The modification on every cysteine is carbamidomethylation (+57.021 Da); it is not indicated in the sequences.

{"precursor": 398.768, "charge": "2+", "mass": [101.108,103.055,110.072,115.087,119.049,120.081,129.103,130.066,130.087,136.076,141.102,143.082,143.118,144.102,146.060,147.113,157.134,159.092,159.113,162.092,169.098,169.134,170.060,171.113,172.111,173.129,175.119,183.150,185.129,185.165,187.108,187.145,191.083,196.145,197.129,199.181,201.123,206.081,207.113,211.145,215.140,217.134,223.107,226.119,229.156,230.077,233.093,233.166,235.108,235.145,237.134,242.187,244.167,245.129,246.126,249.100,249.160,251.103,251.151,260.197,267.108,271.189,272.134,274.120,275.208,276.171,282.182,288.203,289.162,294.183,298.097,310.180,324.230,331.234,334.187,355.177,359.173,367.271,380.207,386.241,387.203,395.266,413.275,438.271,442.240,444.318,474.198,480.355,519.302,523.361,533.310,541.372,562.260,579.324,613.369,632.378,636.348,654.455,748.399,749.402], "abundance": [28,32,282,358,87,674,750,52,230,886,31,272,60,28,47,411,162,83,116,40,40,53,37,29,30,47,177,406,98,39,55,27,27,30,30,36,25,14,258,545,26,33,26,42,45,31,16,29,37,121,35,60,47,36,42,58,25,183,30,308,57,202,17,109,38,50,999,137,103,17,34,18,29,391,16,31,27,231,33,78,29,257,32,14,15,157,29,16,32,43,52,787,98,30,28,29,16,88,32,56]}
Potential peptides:
* AAIPLALK (confident, 99%)
Intensity explained: 43%
Cleavages seen: 6 of 7
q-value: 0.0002
Protein: ATP-dependent RNA helicase dbp-4 (dbp-4, Q7RZ35)
Residues: 86-93
Precursor neutral mass: 795.521 Da
Assigned peaks:
147.113  y1
260.197  y2
331.234  y3
444.318  y4
541.372  y5
271.189  y5²⁺
654.455  y6
143.082  b2
129.103  y1-H2O
130.087  y1-NH3
242.187  y2-H2O
115.087  a2
282.182  int AIP
324.230  int IPL
395.266  int AIPL
101.108  imm K

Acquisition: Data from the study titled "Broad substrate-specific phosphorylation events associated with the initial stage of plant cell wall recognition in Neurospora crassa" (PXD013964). The sample was taken from Neurospora crassa. Experimental condition: strain: FGSC 2489; genotype: wild type; medium: Vogel's salts, pre-grown on 2% sucrose; treatment: D-galacturonic acid + L-rhamnose; dose: 1 mM each; time: 2 minute. The protein sample was treated with trypsin for digestion. Source instrument: Q Exactive.